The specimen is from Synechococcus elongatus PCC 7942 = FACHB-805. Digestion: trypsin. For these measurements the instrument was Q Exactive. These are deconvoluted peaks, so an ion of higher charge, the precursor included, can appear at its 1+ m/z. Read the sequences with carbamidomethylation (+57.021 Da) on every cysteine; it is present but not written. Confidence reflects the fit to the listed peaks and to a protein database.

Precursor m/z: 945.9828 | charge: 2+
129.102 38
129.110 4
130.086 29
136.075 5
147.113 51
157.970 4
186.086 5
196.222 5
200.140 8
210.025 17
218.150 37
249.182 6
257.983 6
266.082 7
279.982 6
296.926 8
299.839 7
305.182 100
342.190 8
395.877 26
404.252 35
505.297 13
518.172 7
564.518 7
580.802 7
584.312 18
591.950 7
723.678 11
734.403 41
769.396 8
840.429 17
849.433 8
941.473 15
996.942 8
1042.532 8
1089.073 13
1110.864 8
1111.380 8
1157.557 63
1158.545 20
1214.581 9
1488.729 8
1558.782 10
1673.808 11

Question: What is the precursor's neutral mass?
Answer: 1889.951 Da, calculated as (m/z − 1.00728) × 2.

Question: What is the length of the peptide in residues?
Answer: Residue count: 19.

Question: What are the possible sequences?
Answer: RGQIEGQATTN(+0.98)GTATVSAK
Certainty: very high

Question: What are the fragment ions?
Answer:
  147.113 y1
  218.150 y2
  305.182 y3
  404.252 y4
  505.297 y5
  734.403 y8
  849.433 y9
  342.190 b3
  584.312 b5
  769.396 b7
  840.429 b8
  941.473 b9
  1042.532 b10
  1157.557 b11
  1214.581 b12
  1673.808 b17
  129.102 y1-H2O
  130.086 y1-NH3
  200.140 y2-H2O
  186.086 GQ internal

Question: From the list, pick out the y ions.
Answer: y1, y2, y3, y4, y5, y8 and y9.

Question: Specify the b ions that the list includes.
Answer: b3, b5, b7, b8, b9, b10, b11, b12 and b17.

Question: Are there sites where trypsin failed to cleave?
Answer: Number missed: 1, directly after R1.

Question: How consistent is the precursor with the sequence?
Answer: The deviation from the calculated m/z of 945.9794 is +3.6 ppm.